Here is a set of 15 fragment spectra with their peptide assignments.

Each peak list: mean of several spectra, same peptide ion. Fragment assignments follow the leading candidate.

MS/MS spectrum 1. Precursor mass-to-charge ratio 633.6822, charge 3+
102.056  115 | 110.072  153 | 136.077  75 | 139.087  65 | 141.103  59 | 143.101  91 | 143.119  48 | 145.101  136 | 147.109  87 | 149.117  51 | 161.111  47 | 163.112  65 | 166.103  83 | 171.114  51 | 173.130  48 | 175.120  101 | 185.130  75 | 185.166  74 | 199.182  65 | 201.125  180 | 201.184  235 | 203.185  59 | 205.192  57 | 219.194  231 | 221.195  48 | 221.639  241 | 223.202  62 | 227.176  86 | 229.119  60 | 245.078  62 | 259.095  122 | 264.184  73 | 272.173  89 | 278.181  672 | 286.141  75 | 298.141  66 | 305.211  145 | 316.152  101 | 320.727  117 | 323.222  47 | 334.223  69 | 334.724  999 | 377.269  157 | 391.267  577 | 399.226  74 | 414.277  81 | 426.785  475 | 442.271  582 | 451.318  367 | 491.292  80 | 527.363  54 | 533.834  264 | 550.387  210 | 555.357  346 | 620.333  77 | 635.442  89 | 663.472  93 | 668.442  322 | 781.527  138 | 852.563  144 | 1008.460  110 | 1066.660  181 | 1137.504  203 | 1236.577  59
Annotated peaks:
451.318  y1 +K(itraq8)
550.387  y2 +V
663.472  y3 +L
491.292  b1 +(itraq8)-W
620.333  b2 +E
1008.460  b6
1137.504  b7 +E
1236.577  b8 +V
102.056  immonium E
305.211  tag ion
Candidate: (itraq8)-WEEGSDEVLVK(itraq8)
Confidence: high
Modifications: an iTRAQ 8-plex tag on the N-terminus and an iTRAQ 8-plex tag on K11 | Theoretical neutral mass: 1898.0247 Da | Backbone bonds with an ion: 7 of 10

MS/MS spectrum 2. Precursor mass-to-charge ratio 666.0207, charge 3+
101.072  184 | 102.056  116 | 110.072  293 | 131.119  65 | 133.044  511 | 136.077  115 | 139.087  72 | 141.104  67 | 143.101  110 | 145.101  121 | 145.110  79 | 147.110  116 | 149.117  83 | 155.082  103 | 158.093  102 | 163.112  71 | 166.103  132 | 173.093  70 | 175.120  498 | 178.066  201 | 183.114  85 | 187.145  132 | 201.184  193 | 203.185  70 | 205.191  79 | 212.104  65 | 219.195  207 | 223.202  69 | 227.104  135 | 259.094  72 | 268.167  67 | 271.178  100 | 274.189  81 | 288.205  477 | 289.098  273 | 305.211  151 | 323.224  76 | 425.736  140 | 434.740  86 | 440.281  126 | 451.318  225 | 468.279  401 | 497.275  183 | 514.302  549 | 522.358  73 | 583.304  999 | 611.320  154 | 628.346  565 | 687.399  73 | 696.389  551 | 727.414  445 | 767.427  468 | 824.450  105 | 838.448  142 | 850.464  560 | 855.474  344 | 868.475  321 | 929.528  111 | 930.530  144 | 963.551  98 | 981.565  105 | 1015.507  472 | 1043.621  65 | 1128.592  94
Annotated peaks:
175.120  y1 +R
288.205  y2 +L
514.302  y4 +PE
628.346  y5 +N
727.414  y6 +V
855.474  y7 +Q
1015.507  y8 +C(cam)
1128.592  y9 +L
468.279  b1 +(itraq8)-Y
583.304  b2 +D
696.389  b3 +L
767.427  b4 +A
868.475  b5 +T
981.565  b6 +L
158.093  y1-NH3
271.178  y2-NH3
497.275  y4-NH3
611.320  y5-NH3
838.448  y7-NH3
850.464  b5-H2O
963.551  b6-H2O
440.281  a1
145.101  int(AT-CO)
155.082  int(AT-H2O)
173.093  int(AT)
212.104  int(NP)
227.104  int(PE)
289.098  int(C(cam)Q)
101.072  immonium Q
102.056  immonium E
133.044  immonium C(cam)
136.077  immonium Y
305.211  tag ion
Candidate: (itraq8)-YDLATLC(cam)QVNPELR
Confidence: very high
Modifications: an iTRAQ 8-plex tag on the N-terminus and carbamidomethylation on C7 | Theoretical neutral mass: 1995.0402 Da | Backbone bonds with an ion: 12 of 13

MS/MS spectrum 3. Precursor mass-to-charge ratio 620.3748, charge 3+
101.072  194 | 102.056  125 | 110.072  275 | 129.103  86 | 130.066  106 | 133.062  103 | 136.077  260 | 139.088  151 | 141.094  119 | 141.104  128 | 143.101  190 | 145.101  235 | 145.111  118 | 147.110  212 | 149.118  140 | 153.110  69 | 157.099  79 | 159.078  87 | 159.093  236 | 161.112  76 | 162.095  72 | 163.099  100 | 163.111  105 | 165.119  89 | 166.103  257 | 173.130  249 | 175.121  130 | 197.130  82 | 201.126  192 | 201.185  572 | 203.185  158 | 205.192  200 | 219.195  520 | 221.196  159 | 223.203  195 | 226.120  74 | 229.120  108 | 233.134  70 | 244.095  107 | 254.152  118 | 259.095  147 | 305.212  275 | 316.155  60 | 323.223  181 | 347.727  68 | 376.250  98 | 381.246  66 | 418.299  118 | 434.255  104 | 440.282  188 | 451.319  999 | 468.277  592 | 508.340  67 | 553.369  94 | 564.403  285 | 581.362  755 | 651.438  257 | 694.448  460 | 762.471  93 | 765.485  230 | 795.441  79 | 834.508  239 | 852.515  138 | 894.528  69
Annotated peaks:
451.319  y1 +K(itraq8)
564.403  y2 +L
651.438  y3 +S
894.528  y5 +DQ
468.277  b1 +(itraq8)-Y
581.362  b2 +L
694.448  b3 +L
765.485  b4 +A
852.515  b5 +S
762.471  y4-NH3
381.246  y4-H2O(2+)
834.508  b5-H2O
440.282  a1
553.369  a2
316.155  int(SLD)
101.072  immonium Q
136.077  immonium Y
305.212  tag ion
Candidate: (itraq8)-YLLASLDQSLK(itraq8)
Confidence: very high
Modifications: an iTRAQ 8-plex tag on the N-terminus and an iTRAQ 8-plex tag on K11 | Theoretical neutral mass: 1858.1025 Da | Backbone bonds with an ion: 9 of 10

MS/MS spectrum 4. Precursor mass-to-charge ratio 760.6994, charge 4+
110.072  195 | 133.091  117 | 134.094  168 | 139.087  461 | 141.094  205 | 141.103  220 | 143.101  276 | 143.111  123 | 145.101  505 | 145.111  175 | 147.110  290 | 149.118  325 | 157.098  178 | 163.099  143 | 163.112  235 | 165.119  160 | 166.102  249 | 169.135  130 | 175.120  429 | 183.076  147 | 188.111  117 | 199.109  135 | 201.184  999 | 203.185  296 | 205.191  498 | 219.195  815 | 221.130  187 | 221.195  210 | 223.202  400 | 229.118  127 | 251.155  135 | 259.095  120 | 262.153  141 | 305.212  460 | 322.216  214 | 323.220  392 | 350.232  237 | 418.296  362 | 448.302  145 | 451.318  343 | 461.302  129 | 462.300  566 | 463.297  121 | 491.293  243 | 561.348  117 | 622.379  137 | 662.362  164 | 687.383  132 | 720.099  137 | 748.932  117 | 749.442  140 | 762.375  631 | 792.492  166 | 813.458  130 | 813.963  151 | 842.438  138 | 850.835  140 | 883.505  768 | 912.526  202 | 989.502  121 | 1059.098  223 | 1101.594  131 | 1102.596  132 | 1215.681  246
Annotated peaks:
175.120  y1 +R
687.383  y6
883.505  y8 +PV
1059.098  y16(2+)
491.293  b1 +(itraq8)-W
462.300  b2(2+) +K(itraq8)
561.348  b4(2+) +PT
748.932  b7(2+) +FID
813.458  b8(2+) +E
229.118  y4-NH3(2+)
463.297  a1
305.212  tag ion
749.442  b7(2+)+i
813.963  b8(2+)+i
Candidate: (itraq8)-WK(itraq8)PTFIDEVK(itraq8)PVNVEAVR
Confidence: high
Modifications: an iTRAQ 8-plex tag on the N-terminus, an iTRAQ 8-plex tag on K2 and an iTRAQ 8-plex tag on K10 | Theoretical neutral mass: 3038.7685 Da | Backbone bonds with an ion: 8 of 17

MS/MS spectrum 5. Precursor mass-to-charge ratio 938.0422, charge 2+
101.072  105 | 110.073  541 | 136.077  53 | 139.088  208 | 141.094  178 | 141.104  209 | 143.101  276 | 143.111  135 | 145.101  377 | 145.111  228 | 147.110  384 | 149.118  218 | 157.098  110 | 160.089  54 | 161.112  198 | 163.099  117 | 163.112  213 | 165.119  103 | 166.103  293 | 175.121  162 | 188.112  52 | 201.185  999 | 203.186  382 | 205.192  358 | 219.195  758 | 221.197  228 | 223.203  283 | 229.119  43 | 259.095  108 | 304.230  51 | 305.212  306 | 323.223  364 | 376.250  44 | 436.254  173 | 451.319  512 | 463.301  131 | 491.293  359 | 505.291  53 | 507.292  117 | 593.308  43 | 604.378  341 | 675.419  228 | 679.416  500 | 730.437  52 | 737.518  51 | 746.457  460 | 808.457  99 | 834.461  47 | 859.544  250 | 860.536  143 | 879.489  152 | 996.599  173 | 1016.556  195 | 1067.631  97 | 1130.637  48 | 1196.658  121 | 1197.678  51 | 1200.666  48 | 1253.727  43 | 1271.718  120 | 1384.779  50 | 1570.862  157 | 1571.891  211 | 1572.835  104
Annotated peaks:
451.319  y1 +K(itraq8)
679.416  y3 +PM
808.457  y4 +E
879.489  y5 +A
1016.556  y6 +H
1200.666  y8 +AI
1271.718  y9 +A
1384.779  y10 +L
491.293  b1 +(itraq8)-W
604.378  b2 +L
675.419  b3 +A
746.457  b4 +A
859.544  b5 +I
996.599  b6 +H
1067.631  b7 +A
1196.658  b8 +E
1253.727  y9-H2O
463.301  a1
110.073  immonium H
305.212  tag ion
860.536  b5+i
1197.678  b8+i
Candidate: (itraq8)-WLAAIHAEPMK(itraq8)
Confidence: very high
Modifications: an iTRAQ 8-plex tag on the N-terminus and an iTRAQ 8-plex tag on K11 | Theoretical neutral mass: 1874.0698 Da | Backbone bonds with an ion: 9 of 10

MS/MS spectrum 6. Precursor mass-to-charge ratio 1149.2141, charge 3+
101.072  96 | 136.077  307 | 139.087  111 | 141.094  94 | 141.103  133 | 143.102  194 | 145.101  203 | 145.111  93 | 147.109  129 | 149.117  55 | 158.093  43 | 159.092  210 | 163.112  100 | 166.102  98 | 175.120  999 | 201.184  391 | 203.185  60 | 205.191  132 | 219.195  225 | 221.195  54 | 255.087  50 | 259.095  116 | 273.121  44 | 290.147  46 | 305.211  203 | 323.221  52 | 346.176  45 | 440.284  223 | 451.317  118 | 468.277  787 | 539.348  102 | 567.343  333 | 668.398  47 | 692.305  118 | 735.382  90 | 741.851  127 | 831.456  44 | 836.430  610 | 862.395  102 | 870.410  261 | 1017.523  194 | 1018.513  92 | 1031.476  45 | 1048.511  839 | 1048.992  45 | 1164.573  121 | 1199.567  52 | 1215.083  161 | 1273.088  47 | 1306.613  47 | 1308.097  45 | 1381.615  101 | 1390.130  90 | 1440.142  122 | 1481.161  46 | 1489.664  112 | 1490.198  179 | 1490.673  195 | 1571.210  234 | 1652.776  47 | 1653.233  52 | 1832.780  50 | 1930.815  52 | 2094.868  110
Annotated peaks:
175.120  y1 +R
290.147  y2 +D
735.382  y6
836.430  y7 +T
1048.511  y9 +PD
741.851  y12(2+) +YRD
870.410  y14(2+) +QE
1215.083  y19(2+)
1308.097  y21(2+) +AD
1440.142  y23(2+) +TY
1489.664  y24(2+) +V
468.277  b1 +(itraq8)-Y
567.343  b2 +V
668.398  b3 +T
831.456  b4 +Y
1017.523  b6 +AD
1164.573  b7 +F
1199.567  b16(2+)
158.093  y1-NH3
273.121  y2-NH3
1031.476  y9-NH3
1481.161  y24-NH3(2+)
440.284  a1
539.348  a2
101.072  immonium Q
136.077  immonium Y
159.092  immonium W
305.211  tag ion
1018.513  b6+i
Candidate: (itraq8)-YVTYADFWIQDQEYRDPDTGQLFDR
Confidence: very high
Modifications: an iTRAQ 8-plex tag on the N-terminus | Theoretical neutral mass: 3444.6206 Da | Backbone bonds with an ion: 13 of 24

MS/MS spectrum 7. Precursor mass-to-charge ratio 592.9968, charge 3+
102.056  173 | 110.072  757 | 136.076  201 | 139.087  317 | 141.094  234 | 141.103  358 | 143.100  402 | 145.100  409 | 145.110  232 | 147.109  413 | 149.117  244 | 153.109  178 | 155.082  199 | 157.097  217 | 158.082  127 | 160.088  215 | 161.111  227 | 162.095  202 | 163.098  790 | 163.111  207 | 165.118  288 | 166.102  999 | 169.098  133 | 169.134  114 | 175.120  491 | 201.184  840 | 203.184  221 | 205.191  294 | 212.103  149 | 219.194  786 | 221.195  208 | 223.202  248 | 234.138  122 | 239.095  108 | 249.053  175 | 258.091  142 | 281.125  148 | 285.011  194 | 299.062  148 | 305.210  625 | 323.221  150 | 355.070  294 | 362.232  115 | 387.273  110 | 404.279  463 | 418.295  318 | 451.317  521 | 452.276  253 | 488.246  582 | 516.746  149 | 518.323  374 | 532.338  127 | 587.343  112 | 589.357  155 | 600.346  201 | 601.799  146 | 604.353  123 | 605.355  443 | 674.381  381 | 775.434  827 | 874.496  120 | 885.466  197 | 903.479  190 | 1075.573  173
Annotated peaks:
175.120  y1 +R
387.273  y3 +VI
674.381  y6 +ASE
775.434  y7 +T
874.496  y8 +V
1075.573  y11 +GGS
404.279  b1 +(itraq8)-V
518.323  b2 +N
605.355  b3 +S
903.479  b7
885.466  b7-H2O
212.103  int(PGG)
102.056  immonium E
305.210  tag ion
Candidate: (itraq8)-VNSPGGSVTASEVIR
Confidence: very high
Modifications: an iTRAQ 8-plex tag on the N-terminus | Theoretical neutral mass: 1775.9684 Da | Backbone bonds with an ion: 9 of 14

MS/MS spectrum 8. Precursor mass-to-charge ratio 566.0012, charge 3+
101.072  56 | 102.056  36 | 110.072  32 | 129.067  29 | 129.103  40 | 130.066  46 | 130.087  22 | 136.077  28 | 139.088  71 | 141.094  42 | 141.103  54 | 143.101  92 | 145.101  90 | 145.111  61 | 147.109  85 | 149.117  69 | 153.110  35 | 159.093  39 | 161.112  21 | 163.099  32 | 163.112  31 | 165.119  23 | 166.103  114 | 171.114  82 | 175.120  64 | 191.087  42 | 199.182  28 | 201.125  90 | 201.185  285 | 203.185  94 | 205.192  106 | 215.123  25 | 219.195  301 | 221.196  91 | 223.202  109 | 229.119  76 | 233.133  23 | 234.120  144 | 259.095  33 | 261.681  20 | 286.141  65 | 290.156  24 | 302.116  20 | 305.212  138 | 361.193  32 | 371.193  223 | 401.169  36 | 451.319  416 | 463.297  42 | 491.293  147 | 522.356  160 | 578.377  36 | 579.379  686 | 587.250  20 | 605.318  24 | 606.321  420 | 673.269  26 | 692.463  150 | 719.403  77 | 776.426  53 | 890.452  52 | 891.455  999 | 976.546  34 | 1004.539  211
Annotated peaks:
451.319  y1 +K(itraq8)
522.356  y2 +A
261.681  y2(2+)
579.379  y3 +G
692.463  y4 +L
491.293  b1 +(itraq8)-W
606.321  b2 +D
719.403  b3 +L
776.426  b4 +G
891.455  b5 +D
1004.539  b6 +I
463.297  a1
976.546  a6
101.072  int(GA-CO)
129.067  int(GA)
171.114  int(LG)
201.125  int(DL-CO)
229.119  int(DL)
286.141  int(DLG)
401.169  int(DLGD)
159.093  immonium W
305.212  tag ion
Candidate: (itraq8)-WDLGDILGAK(itraq8)
Confidence: very high
Modifications: an iTRAQ 8-plex tag on the N-terminus and an iTRAQ 8-plex tag on K10 | Theoretical neutral mass: 1694.9817 Da | Backbone bonds with an ion: 9 of 9

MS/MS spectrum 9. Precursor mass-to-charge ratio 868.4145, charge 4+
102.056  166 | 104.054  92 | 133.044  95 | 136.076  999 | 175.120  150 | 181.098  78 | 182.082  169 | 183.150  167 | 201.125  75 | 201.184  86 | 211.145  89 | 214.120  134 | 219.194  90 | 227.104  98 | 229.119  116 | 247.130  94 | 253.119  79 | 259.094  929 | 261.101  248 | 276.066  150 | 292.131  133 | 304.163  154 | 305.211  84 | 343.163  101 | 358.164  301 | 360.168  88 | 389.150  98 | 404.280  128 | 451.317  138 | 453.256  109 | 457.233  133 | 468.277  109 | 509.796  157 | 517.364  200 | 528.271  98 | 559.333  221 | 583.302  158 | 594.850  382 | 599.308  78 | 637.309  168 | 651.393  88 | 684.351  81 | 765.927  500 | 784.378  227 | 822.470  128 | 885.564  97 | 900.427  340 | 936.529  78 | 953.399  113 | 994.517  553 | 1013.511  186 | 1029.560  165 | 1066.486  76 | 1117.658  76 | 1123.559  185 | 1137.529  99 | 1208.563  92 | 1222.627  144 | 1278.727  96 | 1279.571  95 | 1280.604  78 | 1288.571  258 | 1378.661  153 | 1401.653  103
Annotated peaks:
175.120  y1 +R
637.309  y6
784.378  y7 +F
994.517  y9 +PL
1123.559  y10 +E
1222.627  y11 +V
468.277  b1 +(itraq8)-Y
583.302  b2 +D
684.351  b3 +T
900.427  b5 +SE
1013.511  b6 +L
1288.571  b8 +C(cam)D
1401.653  b9 +I
389.150  int(LC(cam)D)
102.056  immonium E
133.044  immonium C(cam)
136.076  immonium Y
305.211  tag ion
Candidate: (itraq8)-YDTSELC(cam)DIYQEDVNVVEPLFSNFGGR
Confidence: very high
Modifications: an iTRAQ 8-plex tag on the N-terminus and carbamidomethylation on C7 | Theoretical neutral mass: 3469.6291 Da | Backbone bonds with an ion: 13 of 26

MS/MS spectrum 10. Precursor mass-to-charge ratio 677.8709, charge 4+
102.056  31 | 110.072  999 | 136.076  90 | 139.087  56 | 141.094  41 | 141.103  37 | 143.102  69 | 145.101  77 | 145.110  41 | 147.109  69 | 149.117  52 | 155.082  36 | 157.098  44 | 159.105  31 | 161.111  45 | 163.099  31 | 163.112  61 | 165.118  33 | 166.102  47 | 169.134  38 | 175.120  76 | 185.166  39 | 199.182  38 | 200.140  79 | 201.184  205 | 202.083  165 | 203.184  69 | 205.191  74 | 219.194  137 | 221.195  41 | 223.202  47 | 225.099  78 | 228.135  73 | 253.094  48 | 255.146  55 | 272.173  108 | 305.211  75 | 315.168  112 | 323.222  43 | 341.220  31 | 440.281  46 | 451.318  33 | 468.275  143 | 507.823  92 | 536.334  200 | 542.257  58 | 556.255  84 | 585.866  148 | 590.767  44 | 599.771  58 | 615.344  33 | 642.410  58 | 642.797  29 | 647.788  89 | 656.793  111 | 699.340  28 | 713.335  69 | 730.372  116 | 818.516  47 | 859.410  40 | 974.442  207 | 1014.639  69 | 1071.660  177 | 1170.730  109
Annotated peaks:
175.120  y1 +R
272.173  y2 +P
818.516  y4 +NK(itraq8)
1014.639  y6 +PV
507.823  y6(2+)
1071.660  y7 +G
536.334  y7(2+)
1170.730  y8 +V
585.866  y8(2+)
642.410  y9(2+) +I
468.275  b1 +(itraq8)-Y
615.344  b2 +F
730.372  b3 +D
859.410  b4 +E
974.442  b5 +D
556.255  b6(2+) +H
599.771  b7(2+) +S
656.793  b8(2+) +N
713.335  b9(2+) +L
255.146  y2-NH3
590.767  b7-H2O(2+)
647.788  b8-H2O(2+)
440.281  a1
155.082  int(GP)
157.098  int(VG)
200.140  int(NL-CO)
202.083  int(SN)
225.099  int(HS)
228.135  int(NL)
253.094  int(DH)
315.168  int(SNL)
341.220  int(NLI)
102.056  immonium E
110.072  immonium H
136.076  immonium Y
305.211  tag ion
Candidate: (itraq8)-YFDEDHSNLIVGPVNK(itraq8)PR
Confidence: very high
Modifications: an iTRAQ 8-plex tag on the N-terminus and an iTRAQ 8-plex tag on K16 | Theoretical neutral mass: 2707.4543 Da | Backbone bonds with an ion: 15 of 17

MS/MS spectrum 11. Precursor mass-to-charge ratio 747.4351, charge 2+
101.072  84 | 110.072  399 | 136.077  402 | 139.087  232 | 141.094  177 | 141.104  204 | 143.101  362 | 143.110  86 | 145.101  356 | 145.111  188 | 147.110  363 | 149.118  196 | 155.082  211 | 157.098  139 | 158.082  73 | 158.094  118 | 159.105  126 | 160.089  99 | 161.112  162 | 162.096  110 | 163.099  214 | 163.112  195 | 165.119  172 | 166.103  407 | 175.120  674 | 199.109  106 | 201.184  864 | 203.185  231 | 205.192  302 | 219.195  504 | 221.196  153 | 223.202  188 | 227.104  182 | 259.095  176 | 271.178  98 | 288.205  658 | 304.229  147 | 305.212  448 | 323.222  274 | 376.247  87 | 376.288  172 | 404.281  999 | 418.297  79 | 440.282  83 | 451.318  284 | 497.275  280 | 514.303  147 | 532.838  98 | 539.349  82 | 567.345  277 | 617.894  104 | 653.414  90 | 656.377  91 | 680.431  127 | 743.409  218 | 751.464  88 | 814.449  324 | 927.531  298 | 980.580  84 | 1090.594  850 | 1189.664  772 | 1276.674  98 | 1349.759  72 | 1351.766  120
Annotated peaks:
175.120  y1 +R
288.205  y2 +I
514.303  y4 +PE
656.377  y6 +AA
743.409  y7 +S
814.449  y8 +A
927.531  y9 +L
1090.594  y10 +Y
404.281  b1 +(itraq8)-V
567.345  b2 +Y
680.431  b3 +L
751.464  b4 +A
980.580  b7 +SAA
158.094  y1-NH3
271.178  y2-NH3
497.275  y4-NH3
376.288  a1
539.349  a2
136.077  immonium Y
305.212  tag ion
Candidate: (itraq8)-VYLASAAPEIR
Confidence: very high
Modifications: an iTRAQ 8-plex tag on the N-terminus | Theoretical neutral mass: 1492.8556 Da | Backbone bonds with an ion: 8 of 10

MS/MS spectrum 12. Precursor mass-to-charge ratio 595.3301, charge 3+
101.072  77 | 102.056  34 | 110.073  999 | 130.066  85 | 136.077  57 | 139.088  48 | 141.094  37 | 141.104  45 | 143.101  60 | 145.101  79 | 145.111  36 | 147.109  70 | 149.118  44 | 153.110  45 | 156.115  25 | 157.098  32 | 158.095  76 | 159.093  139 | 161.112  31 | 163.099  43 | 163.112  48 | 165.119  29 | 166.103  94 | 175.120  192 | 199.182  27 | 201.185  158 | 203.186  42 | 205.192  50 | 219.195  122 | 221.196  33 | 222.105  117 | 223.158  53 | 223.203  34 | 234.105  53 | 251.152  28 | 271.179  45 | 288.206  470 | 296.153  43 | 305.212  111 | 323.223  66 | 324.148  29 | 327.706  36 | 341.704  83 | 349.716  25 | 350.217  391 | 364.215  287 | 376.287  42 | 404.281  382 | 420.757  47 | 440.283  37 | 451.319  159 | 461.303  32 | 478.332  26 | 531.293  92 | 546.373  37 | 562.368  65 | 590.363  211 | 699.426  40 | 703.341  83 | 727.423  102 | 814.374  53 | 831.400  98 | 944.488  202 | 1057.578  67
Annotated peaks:
175.120  y1 +R
288.206  y2 +L
531.293  y4 +QD
703.341  y6 +GD
831.400  y7 +Q
944.488  y8 +L
1057.578  y9 +I
404.281  b1 +(itraq8)-V
590.363  b2 +W
727.423  b3 +H
364.215  b3(2+)
420.757  b4(2+) +I
158.095  y1-NH3
271.179  y2-NH3
814.374  y7-NH3
376.287  a1
562.368  a2
699.426  a3
223.158  int(HI-CO)
251.152  int(HI)
296.153  int(WH-CO)
324.148  int(WH)
101.072  immonium Q
110.073  immonium H
159.093  immonium W
305.212  tag ion
Candidate: (itraq8)-VWHILQGDQDLR
Confidence: very high
Modifications: an iTRAQ 8-plex tag on the N-terminus | Theoretical neutral mass: 1782.9684 Da | Backbone bonds with an ion: 9 of 11

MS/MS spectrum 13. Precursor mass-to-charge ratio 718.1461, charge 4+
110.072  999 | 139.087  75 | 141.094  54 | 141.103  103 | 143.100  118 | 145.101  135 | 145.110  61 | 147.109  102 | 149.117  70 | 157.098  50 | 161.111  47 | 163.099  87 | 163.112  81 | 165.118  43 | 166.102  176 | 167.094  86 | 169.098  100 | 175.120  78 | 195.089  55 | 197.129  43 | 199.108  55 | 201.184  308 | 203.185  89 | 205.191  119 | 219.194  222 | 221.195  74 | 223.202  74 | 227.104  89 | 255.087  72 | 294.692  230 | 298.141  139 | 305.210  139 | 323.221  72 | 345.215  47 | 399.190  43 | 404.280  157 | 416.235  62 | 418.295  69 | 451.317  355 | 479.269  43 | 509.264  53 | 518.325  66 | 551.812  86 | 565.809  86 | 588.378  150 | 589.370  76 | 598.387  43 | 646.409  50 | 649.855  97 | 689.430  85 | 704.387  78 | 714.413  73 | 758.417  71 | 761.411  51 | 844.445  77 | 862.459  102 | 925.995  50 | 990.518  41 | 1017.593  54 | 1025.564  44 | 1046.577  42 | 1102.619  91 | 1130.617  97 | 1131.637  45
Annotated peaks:
451.317  y1 +K(itraq8)
588.378  y2 +H
294.692  y2(2+)
689.430  y3 +T
345.215  y3(2+)
1017.593  y7
714.413  y11(2+)
404.280  b1 +(itraq8)-V
518.325  b2 +N
589.370  b3 +A
704.387  b4 +D
761.411  b5 +G
862.459  b6 +T
1046.577  b8 +LA
844.445  b6-H2O
1130.617  b9-NH3
167.094  int(GH-CO)
195.089  int(GH)
199.108  int(PE-CO)
227.104  int(PE)
298.141  int(PEA)
110.072  immonium H
305.210  tag ion
1131.637  b9-NH3+i
Candidate: (itraq8)-VNADGTLATTGHPEALGSALTHK(itraq8)
Confidence: very high
Modifications: an iTRAQ 8-plex tag on the N-terminus and an iTRAQ 8-plex tag on K23 | Theoretical neutral mass: 2868.5555 Da | Backbone bonds with an ion: 12 of 22

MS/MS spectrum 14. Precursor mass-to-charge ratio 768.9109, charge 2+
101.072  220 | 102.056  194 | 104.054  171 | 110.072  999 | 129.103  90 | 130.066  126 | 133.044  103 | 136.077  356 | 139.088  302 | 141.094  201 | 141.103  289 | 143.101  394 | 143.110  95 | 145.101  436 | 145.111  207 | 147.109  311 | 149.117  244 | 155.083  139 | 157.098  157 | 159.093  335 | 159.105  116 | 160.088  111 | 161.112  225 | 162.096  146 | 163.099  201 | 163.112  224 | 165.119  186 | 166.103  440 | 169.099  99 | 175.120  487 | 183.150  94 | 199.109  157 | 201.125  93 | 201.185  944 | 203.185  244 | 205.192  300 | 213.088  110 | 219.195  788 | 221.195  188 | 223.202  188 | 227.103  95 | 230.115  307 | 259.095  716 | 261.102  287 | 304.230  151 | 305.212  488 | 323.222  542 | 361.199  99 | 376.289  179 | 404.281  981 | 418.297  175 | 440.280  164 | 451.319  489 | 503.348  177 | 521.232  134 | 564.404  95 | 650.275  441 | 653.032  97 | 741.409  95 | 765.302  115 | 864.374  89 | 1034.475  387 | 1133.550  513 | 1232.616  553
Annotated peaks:
175.120  y1 +R
361.199  y2 +W
521.232  y3 +C(cam)
650.275  y4 +E
765.302  y5 +D
864.374  y6 +V
1034.475  y8 +GL
1133.550  y9 +V
404.281  b1 +(itraq8)-V
503.348  b2 +V
376.289  a1
102.056  immonium E
133.044  immonium C(cam)
159.093  immonium W
305.212  tag ion
Candidate: (itraq8)-VVGLVDEC(cam)WR
Confidence: very high
Modifications: an iTRAQ 8-plex tag on the N-terminus and carbamidomethylation on C8 | Theoretical neutral mass: 1535.8073 Da | Backbone bonds with an ion: 8 of 9

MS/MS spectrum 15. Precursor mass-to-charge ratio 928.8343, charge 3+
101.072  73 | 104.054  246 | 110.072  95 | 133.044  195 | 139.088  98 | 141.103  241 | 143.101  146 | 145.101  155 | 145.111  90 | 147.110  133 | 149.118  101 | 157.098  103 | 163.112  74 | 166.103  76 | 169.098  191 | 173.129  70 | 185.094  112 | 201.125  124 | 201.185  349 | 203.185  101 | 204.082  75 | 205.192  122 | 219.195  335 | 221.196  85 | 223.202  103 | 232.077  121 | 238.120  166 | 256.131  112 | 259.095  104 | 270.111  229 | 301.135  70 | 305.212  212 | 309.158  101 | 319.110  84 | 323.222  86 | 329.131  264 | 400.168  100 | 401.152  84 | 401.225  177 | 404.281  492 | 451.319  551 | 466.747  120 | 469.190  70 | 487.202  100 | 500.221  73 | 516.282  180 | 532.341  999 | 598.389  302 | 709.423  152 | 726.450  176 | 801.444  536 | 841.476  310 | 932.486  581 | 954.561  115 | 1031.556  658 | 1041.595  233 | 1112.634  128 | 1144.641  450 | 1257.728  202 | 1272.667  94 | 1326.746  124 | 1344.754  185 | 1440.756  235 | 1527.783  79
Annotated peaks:
451.319  y1 +K(itraq8)
598.389  y2 +F
726.450  y3 +Q
841.476  y4 +D
954.561  y5 +L
1041.595  y6 +S
1112.634  y7 +A
1272.667  y8 +C(cam)
1440.756  y10 +PA
1527.783  y11 +S
404.281  b1 +(itraq8)-V
532.341  b2 +Q
801.444  b5 +PGD
932.486  b6 +M
1031.556  b7 +V
1144.641  b8 +L
1257.728  b9 +L
1344.754  b10 +S
709.423  y3-NH3
1326.746  b10-H2O
141.103  int(PA-CO)
157.098  int(SP-CO)
169.098  int(PA)
173.129  int(LS-CO)
185.094  int(SP)
201.125  int(LS)
204.082  int(AC(cam)-CO)
232.077  int(AC(cam))
238.120  int(SPA-H2O)
256.131  int(SPA)
270.111  int(PGD)
319.110  int(C(cam)AS)
329.131  int(PAC(cam))
400.168  int(PAC(cam)A)
401.152  int(PGDM)
487.202  int(PAC(cam)AS)
500.221  int(PGDMV)
101.072  immonium Q
104.054  immonium M
133.044  immonium C(cam)
305.212  tag ion
Candidate: (itraq8)-VQPGDMVLLSPAC(cam)ASLDQFK(itraq8)
Confidence: very high
Modifications: an iTRAQ 8-plex tag on the N-terminus, carbamidomethylation on C13 and an iTRAQ 8-plex tag on K20 | Theoretical neutral mass: 2783.4811 Da | Backbone bonds with an ion: 16 of 19

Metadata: The sample was obtained from Escherichia coli. Fragmentation used: HCD.